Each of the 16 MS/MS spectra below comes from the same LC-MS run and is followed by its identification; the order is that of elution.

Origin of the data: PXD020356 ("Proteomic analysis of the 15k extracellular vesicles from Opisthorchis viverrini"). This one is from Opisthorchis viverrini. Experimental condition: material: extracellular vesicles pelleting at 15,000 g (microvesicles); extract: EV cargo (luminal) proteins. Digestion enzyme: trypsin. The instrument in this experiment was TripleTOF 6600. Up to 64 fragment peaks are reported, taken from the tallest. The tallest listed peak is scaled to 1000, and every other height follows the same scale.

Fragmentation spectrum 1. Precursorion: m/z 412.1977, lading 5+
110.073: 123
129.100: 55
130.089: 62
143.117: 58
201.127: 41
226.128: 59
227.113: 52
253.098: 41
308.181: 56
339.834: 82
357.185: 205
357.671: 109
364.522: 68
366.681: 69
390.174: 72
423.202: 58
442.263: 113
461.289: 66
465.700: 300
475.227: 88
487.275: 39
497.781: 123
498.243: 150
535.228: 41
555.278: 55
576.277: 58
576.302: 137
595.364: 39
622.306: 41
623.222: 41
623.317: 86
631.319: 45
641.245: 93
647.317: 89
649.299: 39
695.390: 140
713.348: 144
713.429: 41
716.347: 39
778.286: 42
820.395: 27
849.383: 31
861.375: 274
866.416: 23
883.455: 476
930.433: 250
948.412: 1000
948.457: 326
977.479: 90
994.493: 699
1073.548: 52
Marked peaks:
  576.302 y5
  713.348 y6 +H
  357.185 y6²⁺
  883.455 y8 +GI
  555.278 y10²⁺ +PE
  366.681 b7²⁺
  861.375 b8 +E
  948.412 b9 +S
  129.100 y1-H2O
  994.493 y9-H2O
  498.243 y9-NH3²⁺
  866.416 y16-H2O²⁺
  357.671 b7-H2O²⁺
  465.700 b9-H2O²⁺
  143.117 a2
  110.073 H immonium
Peptide call: GLHGEHTESPEGIHDISNK
How sure: 0.90
Formula: C86H133N27O32 | Mass error: -4.3 ppm | Backbone bonds with an ion: 6 of 18

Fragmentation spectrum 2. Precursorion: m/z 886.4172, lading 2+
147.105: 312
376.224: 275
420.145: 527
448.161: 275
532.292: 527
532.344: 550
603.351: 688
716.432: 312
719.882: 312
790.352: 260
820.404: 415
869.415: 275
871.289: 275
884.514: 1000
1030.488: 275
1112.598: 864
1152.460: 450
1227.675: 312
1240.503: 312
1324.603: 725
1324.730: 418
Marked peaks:
  376.224 y3 +TQK
  603.351 y6 +AGV
  716.432 y7 +I
  884.514 y9 +PA
  1112.598 y11 +NN
  719.882 y14²⁺ +NPD
  1240.503 b12
  871.289 b8-NH3
  1152.460 b11-NH3
Peptide call: M[Oxidation]ADNPDNNPAIAGVTQK
How sure: 0.90
Formula: C72H118N22O28S | Mass error: -0.5 ppm | Backbone bonds with an ion: 7 of 16

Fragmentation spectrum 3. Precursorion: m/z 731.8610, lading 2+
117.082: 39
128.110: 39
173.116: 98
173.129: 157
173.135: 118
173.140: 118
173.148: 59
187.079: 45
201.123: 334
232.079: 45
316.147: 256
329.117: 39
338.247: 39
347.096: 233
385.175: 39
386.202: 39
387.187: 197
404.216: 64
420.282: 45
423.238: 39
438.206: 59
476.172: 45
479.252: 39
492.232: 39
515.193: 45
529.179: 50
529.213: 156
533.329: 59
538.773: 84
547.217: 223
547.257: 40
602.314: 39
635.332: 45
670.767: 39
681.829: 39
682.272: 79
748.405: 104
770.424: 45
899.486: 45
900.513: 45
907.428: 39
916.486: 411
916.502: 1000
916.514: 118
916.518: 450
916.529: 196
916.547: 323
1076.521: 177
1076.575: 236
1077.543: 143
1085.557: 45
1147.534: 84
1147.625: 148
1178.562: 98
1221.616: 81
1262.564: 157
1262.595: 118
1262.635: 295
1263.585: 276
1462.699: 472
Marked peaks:
  533.329 y5
  916.514 y9
  538.773 y10²⁺ +C[Carbamidomethyl]
  1262.595 y12 +DA
  201.123 b2 +TV
  316.147 b3 +D
  387.187 b4 +A
  547.217 b5 +C[Carbamidomethyl]
  899.486 y9-NH3
  173.129 a2
Peptide call: TVDAC[Carbamidomethyl]PANTLSSVK
How sure: 0.90
Formula: C60H103N17O23S | Mass error: -4.0 ppm | Backbone bonds with an ion: 5 of 13

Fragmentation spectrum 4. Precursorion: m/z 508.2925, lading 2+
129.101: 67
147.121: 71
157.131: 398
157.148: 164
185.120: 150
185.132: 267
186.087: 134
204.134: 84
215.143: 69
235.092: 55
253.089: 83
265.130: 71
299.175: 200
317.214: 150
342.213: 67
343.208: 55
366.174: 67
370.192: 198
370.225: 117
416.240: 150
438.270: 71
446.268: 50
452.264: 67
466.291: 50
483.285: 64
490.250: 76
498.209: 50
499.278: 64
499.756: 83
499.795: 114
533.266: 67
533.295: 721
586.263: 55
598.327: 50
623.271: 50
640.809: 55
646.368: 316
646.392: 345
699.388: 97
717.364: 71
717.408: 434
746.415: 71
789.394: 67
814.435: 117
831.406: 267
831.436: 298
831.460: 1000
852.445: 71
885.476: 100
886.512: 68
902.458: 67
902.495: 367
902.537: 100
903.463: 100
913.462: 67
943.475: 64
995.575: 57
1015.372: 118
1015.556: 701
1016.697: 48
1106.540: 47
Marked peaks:
  204.134 y2 +GK
  317.214 y3 +L
  446.268 y4 +E
  533.295 y5 +S
  646.368 y6 +I
  717.408 y7 +A
  831.460 y8 +N
  416.240 y8²⁺
  902.495 y9 +A
  185.132 b2 +LA
  299.175 b3 +N
  483.285 b5 +AI
  129.101 y1-H2O
  814.435 y8-NH3
  885.476 y9-NH3
  852.445 b9-NH3
  157.131 a2
  499.278 p-H2O²⁺
  186.087 int AN
Peptide call: LANAISELGK
How sure: 0.99
Formula: C44H78N12O15 | Mass error: -0.5 ppm | Backbone bonds with an ion: 8 of 9

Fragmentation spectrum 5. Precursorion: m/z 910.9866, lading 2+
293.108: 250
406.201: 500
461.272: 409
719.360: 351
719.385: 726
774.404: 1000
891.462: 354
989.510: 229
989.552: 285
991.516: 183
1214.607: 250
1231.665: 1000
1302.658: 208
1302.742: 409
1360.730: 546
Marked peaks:
  461.272 y4
  774.404 y7 +PTD
  989.510 y9 +SK
  1231.665 y11 +EI
  406.201 b3 +IYE
  719.360 b6 +LAE
  1214.607 y11-NH3
Peptide call: IYELAEISKPTDSQVK
How sure: 0.90
Formula: C81H133N19O28 | Mass error: +1.0 ppm | Backbone bonds with an ion: 6 of 15

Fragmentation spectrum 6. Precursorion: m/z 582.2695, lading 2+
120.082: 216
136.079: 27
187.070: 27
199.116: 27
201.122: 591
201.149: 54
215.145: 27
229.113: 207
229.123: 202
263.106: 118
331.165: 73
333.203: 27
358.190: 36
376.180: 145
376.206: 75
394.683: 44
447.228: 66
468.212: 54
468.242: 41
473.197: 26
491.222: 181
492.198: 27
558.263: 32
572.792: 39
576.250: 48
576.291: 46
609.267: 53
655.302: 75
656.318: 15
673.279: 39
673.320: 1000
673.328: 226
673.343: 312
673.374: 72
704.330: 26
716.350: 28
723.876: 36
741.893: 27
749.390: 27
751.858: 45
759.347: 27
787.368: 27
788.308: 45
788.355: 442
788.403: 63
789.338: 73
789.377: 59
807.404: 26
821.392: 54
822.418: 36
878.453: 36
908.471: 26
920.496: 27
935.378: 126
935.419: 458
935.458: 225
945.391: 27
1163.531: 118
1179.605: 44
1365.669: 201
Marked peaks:
  447.228 y4
  673.328 y6 +PE
  788.355 y7 +D
  394.683 y7²⁺
  935.419 y8 +F
  468.212 y8²⁺
  376.180 b3 +DLF
  491.222 b4 +D
  558.263 y5-H2O
  473.197 b4-H2O
  201.122 a2
  1163.531 p
  120.082 F immonium
Peptide call: DLFDPENTGR
How sure: 0.90
Formula: C49H74N14O19 | Mass error: -0.9 ppm | Backbone bonds with an ion: 4 of 9

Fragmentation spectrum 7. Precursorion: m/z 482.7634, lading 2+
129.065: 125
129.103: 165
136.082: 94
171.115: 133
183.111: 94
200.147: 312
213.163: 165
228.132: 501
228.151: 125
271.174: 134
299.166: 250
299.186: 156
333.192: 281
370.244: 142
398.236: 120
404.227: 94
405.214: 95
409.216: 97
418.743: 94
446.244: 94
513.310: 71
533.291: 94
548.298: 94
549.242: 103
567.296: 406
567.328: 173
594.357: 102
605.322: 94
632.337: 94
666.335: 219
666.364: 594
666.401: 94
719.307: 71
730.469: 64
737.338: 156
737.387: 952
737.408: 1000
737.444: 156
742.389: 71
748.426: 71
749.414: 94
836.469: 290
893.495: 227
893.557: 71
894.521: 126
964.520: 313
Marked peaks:
  333.192 y2 +WK
  404.227 y3 +A
  567.296 y4 +Y
  666.364 y5 +V
  737.408 y6 +A
  836.469 y7 +V
  418.743 y7²⁺
  893.495 y8 +G
  129.065 b2 +AG
  228.132 b3 +V
  299.166 b4 +A
  398.236 b5 +V
  632.337 b7 +YA
  129.103 y1-H2O
  271.174 a4
  370.244 a5
  964.520 p
  405.214 int AVYA
Peptide call: AGVAVYAWK
How sure: 0.99
Formula: C47H69N11O11 | Mass error: -5.8 ppm | Backbone bonds with an ion: 7 of 8

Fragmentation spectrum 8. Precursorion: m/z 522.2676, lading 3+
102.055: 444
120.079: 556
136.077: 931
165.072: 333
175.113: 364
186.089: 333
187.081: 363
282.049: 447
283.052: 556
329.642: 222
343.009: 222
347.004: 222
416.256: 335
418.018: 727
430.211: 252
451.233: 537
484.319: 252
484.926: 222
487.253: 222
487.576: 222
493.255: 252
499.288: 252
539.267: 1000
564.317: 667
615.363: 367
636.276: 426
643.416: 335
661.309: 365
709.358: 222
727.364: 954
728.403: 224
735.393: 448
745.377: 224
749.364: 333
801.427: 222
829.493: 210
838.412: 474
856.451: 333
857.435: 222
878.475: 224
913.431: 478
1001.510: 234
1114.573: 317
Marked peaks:
  451.233 y3 +FER
  564.317 y4 +L
  727.364 y5 +Y
  913.431 y7 +GE
  136.077 b2²⁺ +RN
  539.267 b5 +GPN
  838.412 b8 +LGE
  1114.573 b10 +YL
  709.358 y5-H2O
  102.055 E immonium
  120.079 F immonium
Peptide call: RNGPNLGEYLFER
How sure: 0.99
Formula: C69H105N21O21 | Mass error: +1.0 ppm | Backbone bonds with an ion: 6 of 12

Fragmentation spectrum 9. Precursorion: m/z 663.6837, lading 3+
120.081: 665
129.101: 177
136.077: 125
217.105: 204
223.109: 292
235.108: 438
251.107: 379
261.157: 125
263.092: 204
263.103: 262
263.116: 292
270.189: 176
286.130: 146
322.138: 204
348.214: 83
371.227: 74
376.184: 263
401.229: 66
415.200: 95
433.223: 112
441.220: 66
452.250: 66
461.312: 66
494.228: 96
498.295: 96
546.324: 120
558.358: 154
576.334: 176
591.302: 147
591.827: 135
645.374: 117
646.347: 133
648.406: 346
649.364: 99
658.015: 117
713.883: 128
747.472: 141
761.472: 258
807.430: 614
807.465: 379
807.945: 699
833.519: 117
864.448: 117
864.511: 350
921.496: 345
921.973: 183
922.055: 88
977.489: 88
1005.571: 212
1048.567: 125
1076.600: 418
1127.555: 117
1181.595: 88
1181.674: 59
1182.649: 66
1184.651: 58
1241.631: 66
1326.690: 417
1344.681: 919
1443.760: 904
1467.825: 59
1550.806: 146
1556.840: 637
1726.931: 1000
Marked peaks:
  261.157 y2 +NK
  558.358 y5 +ALL
  348.214 y6²⁺ +H
  1344.681 y11
  1443.760 y12 +V
  1556.840 y13 +L
  807.430 y14²⁺ +G
  1726.931 y15 +L
  921.496 y16²⁺ +D
  263.103 b2 +FD
  376.184 b3 +L
  921.973 b16²⁺
  129.101 y1-H2O
  1326.690 y11-H2O
  713.883 y12-NH3²⁺
  415.200 b4-H2O
  235.108 a2
  658.015 p-NH3³⁺
  120.081 F immonium
  136.077 Y immonium
Peptide call: FDLGLVYDQDKHALLNK
How sure: 0.99
Formula: C91H141N23O27 | Mass error: -3.7 ppm | Backbone bonds with an ion: 10 of 16

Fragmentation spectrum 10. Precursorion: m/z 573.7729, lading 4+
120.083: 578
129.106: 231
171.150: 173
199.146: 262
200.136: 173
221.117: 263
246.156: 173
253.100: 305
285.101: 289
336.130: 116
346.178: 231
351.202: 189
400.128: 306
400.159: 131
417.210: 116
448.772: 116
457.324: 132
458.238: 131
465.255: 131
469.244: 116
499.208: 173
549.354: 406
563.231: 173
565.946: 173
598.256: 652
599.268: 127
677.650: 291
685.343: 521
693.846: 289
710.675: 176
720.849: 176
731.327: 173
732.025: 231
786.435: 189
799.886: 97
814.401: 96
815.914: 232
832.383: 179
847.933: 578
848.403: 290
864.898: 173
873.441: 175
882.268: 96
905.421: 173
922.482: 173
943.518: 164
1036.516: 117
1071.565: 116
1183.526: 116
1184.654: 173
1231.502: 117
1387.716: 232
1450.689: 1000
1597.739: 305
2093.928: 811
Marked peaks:
  351.202 y3 +FGK
  685.343 y6 +GYN
  832.383 y7 +F
  1450.689 y12
  1597.739 y13 +F
  905.421 y15²⁺ +DP
  2093.928 y17 +M[Oxidation]H
  199.146 b2 +VV
  346.178 b3 +M[Oxidation]
  598.256 b5 +HD
  171.150 a2
  400.128 int M[Oxidation]HD
  120.083 F immonium
Peptide call: VVM[Oxidation]HDPFAM[Oxidation]RPFFGYNFGK
How sure: 0.98
Formula: C108H150N26O26S2 | Mass error: -1.4 ppm | Backbone bonds with an ion: 9 of 18

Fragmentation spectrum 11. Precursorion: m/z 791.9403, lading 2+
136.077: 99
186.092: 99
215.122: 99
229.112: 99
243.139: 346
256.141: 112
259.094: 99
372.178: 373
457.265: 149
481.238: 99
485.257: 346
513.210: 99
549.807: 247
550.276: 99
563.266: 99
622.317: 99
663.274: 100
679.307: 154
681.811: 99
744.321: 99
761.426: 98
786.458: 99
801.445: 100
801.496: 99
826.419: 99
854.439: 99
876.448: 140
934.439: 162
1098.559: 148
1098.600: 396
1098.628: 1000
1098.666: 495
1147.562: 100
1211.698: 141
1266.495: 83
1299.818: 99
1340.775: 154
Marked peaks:
  801.445 y7
  1098.628 y10 +PTV
  549.807 y10²⁺
  1211.698 y11 +L
  1340.775 y12 +E
  243.139 b2 +IE
  372.178 b3 +E
  485.257 b4 +L
  457.265 a4
  259.094 int EE
Peptide call: IEELPTVVQTIQGR
How sure: 0.90
Formula: C69H119N19O23 | Mass error: -4.2 ppm | Backbone bonds with an ion: 4 of 13

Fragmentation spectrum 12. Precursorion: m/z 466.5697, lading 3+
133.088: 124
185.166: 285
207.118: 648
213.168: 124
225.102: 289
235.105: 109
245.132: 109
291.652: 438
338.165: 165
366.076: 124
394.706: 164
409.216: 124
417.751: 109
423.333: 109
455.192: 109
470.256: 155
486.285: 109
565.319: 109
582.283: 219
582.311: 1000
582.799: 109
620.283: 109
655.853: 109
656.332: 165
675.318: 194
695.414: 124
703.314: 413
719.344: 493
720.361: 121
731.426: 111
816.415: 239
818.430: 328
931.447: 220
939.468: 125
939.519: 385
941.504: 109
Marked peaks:
  582.311 y4
  291.652 y4²⁺
  939.519 y7 +PFI
  470.256 y7²⁺
  235.105 b2 +SF
  703.314 b6
  816.415 b7 +I
  675.318 a6
Peptide call: SFSHPFIPFYR
How sure: 0.90
Formula: C70H92N16O15 | Mass error: -4.0 ppm | Backbone bonds with an ion: 4 of 10

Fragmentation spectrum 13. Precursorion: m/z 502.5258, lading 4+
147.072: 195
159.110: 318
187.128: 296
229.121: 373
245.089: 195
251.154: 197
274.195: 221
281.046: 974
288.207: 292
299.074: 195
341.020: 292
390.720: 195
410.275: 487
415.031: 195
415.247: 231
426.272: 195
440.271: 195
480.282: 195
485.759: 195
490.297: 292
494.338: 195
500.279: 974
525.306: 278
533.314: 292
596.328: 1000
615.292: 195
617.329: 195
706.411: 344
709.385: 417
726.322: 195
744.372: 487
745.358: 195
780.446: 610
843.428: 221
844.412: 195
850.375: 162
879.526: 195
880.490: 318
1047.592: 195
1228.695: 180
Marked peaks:
  288.207 y2 +LR
  500.279 y4 +PD
  744.372 y6 +ED
  843.428 y7 +V
  706.411 y13²⁺
  596.328 b6
  709.385 b7 +I
  780.446 b8 +A
  390.720 b8²⁺
  879.526 b9 +V
  533.314 b11²⁺ +VS
  1047.592 b11-H2O
Peptide call: VRDGPAIAVVSVVEDPDLR
How sure: 0.90
Formula: C87H147N25O29 | Mass error: -2.8 ppm | Backbone bonds with an ion: 9 of 18

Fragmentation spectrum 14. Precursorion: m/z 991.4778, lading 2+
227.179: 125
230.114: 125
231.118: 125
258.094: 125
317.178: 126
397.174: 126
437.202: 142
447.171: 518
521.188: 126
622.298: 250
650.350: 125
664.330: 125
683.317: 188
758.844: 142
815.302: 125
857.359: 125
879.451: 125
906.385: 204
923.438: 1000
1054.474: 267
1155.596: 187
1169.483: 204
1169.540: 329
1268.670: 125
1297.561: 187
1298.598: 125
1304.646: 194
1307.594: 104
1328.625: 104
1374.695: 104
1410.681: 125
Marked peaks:
  622.298 y5
  923.438 y8 +PGF
  1054.474 y9 +M
  1169.483 y10 +D
  1297.561 y11 +Q
  227.179 b2 +LL
Peptide call: LLNGSSLQDMPGFEGFNR
How sure: 0.90
Formula: C86H132N24O28S | Mass error: +2.4 ppm | Backbone bonds with an ion: 6 of 17

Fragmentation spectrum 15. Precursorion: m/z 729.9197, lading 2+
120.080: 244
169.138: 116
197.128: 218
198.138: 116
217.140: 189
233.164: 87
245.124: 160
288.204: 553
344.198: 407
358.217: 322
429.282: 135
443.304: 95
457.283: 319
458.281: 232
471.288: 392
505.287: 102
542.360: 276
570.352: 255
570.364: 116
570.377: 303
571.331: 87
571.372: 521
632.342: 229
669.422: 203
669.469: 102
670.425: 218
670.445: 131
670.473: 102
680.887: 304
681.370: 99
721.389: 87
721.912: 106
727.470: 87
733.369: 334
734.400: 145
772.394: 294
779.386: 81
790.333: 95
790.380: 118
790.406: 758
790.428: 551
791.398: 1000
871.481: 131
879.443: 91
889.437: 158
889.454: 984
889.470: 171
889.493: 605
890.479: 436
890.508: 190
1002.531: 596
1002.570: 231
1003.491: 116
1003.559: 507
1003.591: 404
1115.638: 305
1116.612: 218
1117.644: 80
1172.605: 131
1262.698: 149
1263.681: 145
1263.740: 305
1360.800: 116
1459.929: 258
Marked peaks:
  288.204 y2 +LR
  632.342 y5 +QTD
  733.369 y6 +T
  790.406 y7 +G
  889.470 y8 +V
  1002.570 y9 +L
  1115.638 y10 +L
  1262.698 y11 +F
  197.128 b2 +VP
  344.198 b3 +F
  457.283 b4 +L
  570.364 b5 +L
  669.422 b6 +V
  772.394 y7-H2O
  429.282 a4
  120.080 F immonium
Peptide call: VPFLLVGTQTDLR
How sure: 0.99
Formula: C67H111N17O19 | Mass error: +0.4 ppm | Backbone bonds with an ion: 8 of 12

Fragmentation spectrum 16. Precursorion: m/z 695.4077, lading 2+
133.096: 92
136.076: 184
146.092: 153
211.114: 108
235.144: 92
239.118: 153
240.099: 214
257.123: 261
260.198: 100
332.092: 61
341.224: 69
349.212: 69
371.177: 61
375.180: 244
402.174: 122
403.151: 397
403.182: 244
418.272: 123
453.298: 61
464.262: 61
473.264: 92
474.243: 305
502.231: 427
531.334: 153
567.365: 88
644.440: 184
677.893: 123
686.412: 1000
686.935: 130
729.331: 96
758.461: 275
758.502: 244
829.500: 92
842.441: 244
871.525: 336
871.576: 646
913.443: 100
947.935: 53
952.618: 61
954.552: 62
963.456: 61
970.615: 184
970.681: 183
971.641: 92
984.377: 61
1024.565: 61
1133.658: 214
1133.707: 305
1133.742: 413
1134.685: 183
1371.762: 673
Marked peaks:
  260.198 y2 +LK
  418.272 y4 +SA
  644.440 y6 +LL
  871.576 y8 +LN
  970.615 y9 +V
  1133.707 y10 +Y
  567.365 y10²⁺
  257.123 b2 +QQ
  952.618 y9-H2O
  239.118 b2-H2O
  240.099 b2-NH3
  402.174 b3-H2O
  502.231 b4-NH3
  842.441 b7-NH3
  954.552 b8-H2O
  686.412 p-H2O²⁺
  136.076 Y immonium
Peptide call: QQYVLNLLSALK
How sure: 0.99
Formula: C64H108N16O18 | Mass error: -1.4 ppm | Backbone bonds with an ion: 6 of 11